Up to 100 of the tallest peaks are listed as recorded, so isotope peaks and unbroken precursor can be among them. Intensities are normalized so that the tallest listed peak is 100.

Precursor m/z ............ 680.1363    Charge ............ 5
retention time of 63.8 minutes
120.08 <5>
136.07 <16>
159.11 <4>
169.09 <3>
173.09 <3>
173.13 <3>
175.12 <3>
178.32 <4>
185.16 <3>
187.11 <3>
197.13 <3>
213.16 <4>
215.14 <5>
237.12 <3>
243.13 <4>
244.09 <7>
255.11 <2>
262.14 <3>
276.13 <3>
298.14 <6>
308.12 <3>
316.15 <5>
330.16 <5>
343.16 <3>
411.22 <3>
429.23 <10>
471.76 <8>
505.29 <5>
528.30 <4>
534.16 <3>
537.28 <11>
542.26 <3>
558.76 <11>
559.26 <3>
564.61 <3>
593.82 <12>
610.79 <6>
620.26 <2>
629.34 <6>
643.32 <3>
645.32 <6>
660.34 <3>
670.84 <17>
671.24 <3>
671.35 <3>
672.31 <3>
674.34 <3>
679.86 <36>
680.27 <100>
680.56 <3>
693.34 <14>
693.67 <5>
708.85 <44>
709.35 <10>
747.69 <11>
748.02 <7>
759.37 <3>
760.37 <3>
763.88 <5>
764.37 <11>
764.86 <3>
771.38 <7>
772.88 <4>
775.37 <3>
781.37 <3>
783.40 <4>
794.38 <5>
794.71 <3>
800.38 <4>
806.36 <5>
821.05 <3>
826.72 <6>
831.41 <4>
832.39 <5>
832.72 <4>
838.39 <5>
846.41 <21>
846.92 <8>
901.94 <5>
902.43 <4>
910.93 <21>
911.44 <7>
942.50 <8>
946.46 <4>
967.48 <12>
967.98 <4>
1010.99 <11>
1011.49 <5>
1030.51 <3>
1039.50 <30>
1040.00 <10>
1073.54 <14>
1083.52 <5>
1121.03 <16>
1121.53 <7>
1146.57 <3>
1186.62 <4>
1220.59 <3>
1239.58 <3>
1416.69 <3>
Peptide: VSELVDQINGTYGSLEFQPVHHYHQTIER
Reliability: 99%
Theoretical neutral mass: 3395.6535 Da
Mass error: -2.5 ppm
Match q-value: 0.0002
Neutral mass: 3395.645 Da
Order not fixed by the main ion series: V1-S2, P19-V20, H24-E28
Fragment ions:
708.85 y11^2
1039.50 y17^2
910.93 y14^2
846.41 y13^2
1121.03 y18^2
136.07 immonium Y
693.34 y17^3
967.48 y15^2
764.37 y12-NH3^2
747.69 y18^3
1010.99 y16^2
1040.00 y17^2 M+1
429.23 b4
709.35 y11^2 M+1
846.92 y13^2 M+1
771.38 b7
748.02 y18^3 M+1
244.09 internal DQ
1121.53 y18^2 M+1
911.44 y14^2 M+1
610.79 y9^2
298.14 b3-H2O
645.32 y15^3
330.16 internal SEL
838.39 y21^3
120.08 immonium F
215.14 internal TI
763.88 y12-H2O^2
1011.49 y16^2 M+1
1083.52 y8
316.15 b3
693.67 y17^3 M+1
967.98 y15^2 M+1
243.13 internal EL
528.30 b5
159.11 a2
946.46 y7
783.40 y6
213.16 internal LV
772.88 y12^2
800.38 y20^3
185.16 internal LV-CO
542.26 y8^2
411.22 b4-H2O
1220.59 y9
187.11 b2
175.12 y1
276.13 internal FQ
343.16 internal VDQ
1416.69 y11
643.32 b6
169.09 b2-H2O
197.13 internal PV
781.37 y19^3
308.12 internal YGS
564.61 y13^3

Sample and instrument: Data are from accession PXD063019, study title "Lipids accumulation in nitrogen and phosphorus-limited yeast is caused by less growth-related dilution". Organisms in this study: Yarrowia lipolytica and Rhodotorula toruloides. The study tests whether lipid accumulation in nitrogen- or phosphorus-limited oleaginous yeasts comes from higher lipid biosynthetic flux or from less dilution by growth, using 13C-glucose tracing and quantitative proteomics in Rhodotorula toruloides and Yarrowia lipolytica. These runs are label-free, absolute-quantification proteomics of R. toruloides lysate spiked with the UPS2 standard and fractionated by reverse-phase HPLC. The sample: strain: IFO0880; material: cells; method: label-free data-dependent acquisition, Orbitrap Fusion Lumos. Enzyme: trypsin. Fragmentation | HCD.